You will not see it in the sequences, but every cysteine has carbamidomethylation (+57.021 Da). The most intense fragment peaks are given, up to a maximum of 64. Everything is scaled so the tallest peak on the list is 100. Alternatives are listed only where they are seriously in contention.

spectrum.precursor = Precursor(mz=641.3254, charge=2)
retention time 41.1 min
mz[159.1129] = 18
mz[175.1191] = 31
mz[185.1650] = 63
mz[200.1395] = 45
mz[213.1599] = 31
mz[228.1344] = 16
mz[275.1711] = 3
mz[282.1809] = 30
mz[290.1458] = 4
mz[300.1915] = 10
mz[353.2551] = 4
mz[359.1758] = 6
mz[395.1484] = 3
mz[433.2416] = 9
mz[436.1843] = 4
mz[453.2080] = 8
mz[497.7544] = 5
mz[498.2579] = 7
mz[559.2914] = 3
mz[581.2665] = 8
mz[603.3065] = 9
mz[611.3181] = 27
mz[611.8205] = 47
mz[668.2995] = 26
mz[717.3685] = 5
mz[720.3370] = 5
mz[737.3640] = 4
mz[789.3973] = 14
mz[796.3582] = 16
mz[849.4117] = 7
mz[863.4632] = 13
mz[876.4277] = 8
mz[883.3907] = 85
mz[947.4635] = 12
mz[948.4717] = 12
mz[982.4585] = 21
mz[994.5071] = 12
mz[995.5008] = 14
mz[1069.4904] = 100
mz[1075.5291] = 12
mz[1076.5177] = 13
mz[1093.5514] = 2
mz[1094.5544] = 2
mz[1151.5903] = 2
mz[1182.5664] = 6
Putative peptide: VLSVSQSQYDR
Confidence: very strong
Modified residues: none
Formula: C54H88N16O20
Explained intensity: 57%
Bond coverage: 10 of 10
Protein's organism: Salmo salar
Neutral mass: 1280.636 Da
Fragment assignments:
175.1191,y1
185.1650,a2
213.1599,b2
282.1809,b3-H2O
290.1458,y2
300.1915,b3
436.1843,y3-NH3
453.2080,y3
581.2665,y4
668.2995,y5
796.3582,y6
883.3907,y7
982.4585,y8
1069.4904,y9
1182.5664,y10

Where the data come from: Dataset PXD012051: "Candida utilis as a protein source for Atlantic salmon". Sample from Salmo salar. Experimental condition: material: blood plasma. Proteolytic enzyme: trypsin. Mass spectrometer used: Q Exactive.